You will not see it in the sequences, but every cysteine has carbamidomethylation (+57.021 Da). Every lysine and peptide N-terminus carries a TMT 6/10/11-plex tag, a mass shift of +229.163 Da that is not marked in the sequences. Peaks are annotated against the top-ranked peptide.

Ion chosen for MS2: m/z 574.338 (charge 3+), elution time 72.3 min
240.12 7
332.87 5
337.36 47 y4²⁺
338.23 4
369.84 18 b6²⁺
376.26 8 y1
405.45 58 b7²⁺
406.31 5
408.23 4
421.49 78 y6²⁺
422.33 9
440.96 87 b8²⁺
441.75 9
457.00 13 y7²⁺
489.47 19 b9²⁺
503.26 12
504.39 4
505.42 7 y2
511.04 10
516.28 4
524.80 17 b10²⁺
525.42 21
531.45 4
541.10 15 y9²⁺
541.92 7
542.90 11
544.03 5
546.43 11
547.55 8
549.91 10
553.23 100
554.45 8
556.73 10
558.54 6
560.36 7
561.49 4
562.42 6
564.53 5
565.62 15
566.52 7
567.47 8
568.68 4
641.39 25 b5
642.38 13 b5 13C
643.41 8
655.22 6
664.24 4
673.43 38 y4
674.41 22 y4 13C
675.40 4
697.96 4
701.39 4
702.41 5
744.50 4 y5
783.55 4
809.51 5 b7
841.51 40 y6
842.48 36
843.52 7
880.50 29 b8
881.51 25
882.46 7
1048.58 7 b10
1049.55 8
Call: TAPAAPAAPAPAEK
Confidence: 0.99
Modified residues: only the fixed ones
Chemical formula: C72[13C]8H131N17[15N]2O22
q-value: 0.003
Organism: Mus musculus
Termini: one end was not made by the enzyme

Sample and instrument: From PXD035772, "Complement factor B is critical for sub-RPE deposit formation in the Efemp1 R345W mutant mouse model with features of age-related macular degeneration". Material from Mus musculus was analysed. Protease used: trypsin. Precursors were fragmented using CID; instrument: Orbitrap Fusion Lumos. Fragment tolerance: 0.5 m/z.